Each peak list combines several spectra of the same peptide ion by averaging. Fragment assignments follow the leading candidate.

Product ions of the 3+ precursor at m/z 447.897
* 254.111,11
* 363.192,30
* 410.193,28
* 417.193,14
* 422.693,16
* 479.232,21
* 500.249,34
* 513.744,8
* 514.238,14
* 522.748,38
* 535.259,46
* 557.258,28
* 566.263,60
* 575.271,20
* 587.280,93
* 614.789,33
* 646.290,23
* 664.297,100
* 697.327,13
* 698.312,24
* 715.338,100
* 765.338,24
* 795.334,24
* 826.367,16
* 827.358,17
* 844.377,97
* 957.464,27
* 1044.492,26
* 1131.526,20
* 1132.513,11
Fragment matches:
- y6, 715.338
- y7, 844.377
- y5, 587.280
- y10++, 566.263
- y9++, 522.748
- y4, 500.249
- y11++, 614.789
- y3, 363.192
- y10-H2O++, 557.258
- y11+++, 410.193
- y8, 957.464
- y9, 1044.492
- y6-NH3, 698.312
- y8++, 479.232
- y10, 1131.526
- b11-H2O++, 575.271
- y7-NH3, 827.358
- y7-H2O, 826.367
- y7++, 422.693
- int(SSLE), 417.193
- y9-NH3++, 514.238
- y6-H2O, 697.327
- y10 iso1, 1132.513
- y9-H2O++, 513.744
ID: LPSSLEQSHTSR
Reliability: 0.99
Molecular formula: C55H92N18O21 | Calculated monoisotopic mass: 1340.6684 Da | Explained intensity: 78%

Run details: Biological source: Zea mays. The spectra were recorded with CID fragmentation.